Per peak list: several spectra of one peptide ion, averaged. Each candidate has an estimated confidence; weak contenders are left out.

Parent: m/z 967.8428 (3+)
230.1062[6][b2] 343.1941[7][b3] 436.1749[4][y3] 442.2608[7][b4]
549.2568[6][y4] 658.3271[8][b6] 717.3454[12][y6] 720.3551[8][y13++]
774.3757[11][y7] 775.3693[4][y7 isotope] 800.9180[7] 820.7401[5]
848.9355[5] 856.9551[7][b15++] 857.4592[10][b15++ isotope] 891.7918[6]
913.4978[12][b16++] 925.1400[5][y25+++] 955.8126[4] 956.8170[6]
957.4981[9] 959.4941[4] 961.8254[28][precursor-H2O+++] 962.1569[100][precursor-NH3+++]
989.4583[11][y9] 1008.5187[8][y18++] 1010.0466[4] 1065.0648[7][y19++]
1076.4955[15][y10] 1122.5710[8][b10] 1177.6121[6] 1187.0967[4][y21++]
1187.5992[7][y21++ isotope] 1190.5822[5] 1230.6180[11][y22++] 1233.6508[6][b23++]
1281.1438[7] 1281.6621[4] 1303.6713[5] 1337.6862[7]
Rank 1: QTLVSEDIVHNLLHLISNTGPAIEC(cam)K [98%]
Stretches of unproven order: V9-H10, N11-L13, H14-L15, N18-T19, P21-A22, E24-K26

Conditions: Sample source (organism): Zea mays. Method used for fragmentation: CID.